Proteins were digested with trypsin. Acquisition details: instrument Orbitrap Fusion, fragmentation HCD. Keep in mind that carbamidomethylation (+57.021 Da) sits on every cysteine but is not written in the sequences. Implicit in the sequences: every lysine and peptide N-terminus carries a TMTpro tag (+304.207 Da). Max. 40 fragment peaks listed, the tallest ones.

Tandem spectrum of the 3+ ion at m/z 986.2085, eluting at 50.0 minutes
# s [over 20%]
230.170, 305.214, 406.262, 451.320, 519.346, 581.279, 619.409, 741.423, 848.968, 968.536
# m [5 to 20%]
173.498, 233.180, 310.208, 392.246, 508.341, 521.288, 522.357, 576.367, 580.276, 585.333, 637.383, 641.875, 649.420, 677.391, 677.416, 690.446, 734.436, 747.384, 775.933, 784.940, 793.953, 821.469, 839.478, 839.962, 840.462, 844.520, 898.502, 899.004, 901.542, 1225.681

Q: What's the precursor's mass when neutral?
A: It is 2955.604 Da, since (m/z − 1.00728) × 3 gives that value.

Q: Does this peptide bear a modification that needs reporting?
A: No reportable modification.

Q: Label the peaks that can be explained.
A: 451.320 -> y1 | 522.357 -> y2 | 619.409 -> y3 | 310.208 -> y3++ | 690.446 -> y4 | 844.520 -> y6 | 901.542 -> y7 | 392.246 -> b1 | 585.333 -> b9++ | 641.875 -> b10++ | 677.391 -> b11++ | 741.423 -> b12++ | 784.940 -> b13++ | 848.968 -> b14++ | 898.502 -> b15++ | 775.933 -> b13-H2O++ | 839.962 -> b14-H2O++ | 840.462 -> b14-NH3++ | 305.214 -> tag ion | 899.004 -> b15++ isotope

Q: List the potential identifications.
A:
  SPRPTSAPAIAQSQVMEGPGAPAK 99%

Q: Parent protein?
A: Protein 4.1 (Epb41, A6ISR5), residues 574 to 597.

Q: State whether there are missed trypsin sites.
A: None were missed.

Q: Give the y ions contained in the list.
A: y1, y2, y3, y4, y6 and y7.